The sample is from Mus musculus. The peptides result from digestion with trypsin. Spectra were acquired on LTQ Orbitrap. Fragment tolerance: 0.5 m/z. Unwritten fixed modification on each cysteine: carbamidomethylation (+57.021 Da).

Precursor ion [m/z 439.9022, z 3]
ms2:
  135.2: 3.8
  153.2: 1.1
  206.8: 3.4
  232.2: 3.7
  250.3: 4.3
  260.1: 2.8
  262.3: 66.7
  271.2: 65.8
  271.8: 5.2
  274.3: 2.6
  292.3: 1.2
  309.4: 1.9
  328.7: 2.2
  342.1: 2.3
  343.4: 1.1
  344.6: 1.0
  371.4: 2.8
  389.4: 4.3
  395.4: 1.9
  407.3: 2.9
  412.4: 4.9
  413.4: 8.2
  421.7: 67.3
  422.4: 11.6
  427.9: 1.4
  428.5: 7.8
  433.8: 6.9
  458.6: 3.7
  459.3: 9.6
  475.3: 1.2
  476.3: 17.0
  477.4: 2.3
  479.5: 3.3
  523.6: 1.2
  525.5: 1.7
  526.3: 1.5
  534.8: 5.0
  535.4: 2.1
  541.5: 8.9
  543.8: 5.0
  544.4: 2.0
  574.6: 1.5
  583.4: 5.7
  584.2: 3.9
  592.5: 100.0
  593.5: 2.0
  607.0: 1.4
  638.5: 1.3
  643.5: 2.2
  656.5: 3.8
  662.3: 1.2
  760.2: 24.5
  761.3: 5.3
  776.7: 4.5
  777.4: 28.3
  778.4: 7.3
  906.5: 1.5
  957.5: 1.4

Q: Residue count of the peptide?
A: Number of residues: 10.

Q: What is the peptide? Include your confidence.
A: K[+6.0201]PEDWDER[+6.0201]PK[+6.0201] - 99%

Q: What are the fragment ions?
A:
y2 +PK[+6.0201]	250.3
y3 +R[+6.0201]	412.4
y3^2	206.8
y4 +E	541.5
y4^2	271.2
y5 +D	656.5
y5^2	328.7
y6^2 +W	421.7
y7^2 +D	479.5
y8^2 +E	543.8
y9^2 +P	592.5
b4	476.3
b6 +WD	777.4
b7 +E	906.5
y1-H2O	135.2
b4-NH3	459.3
b4 iso1	477.4
b6 iso1	778.4

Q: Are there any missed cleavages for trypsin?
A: Zero missed sites.

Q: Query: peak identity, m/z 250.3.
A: That's y2 at m/z 250.3, in other words the last 2 residues (PK), charge 1+.

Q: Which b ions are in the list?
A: b4, b6 and b7.

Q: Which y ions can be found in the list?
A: y2, y3, y4, y5, y6, y7, y8 and y9.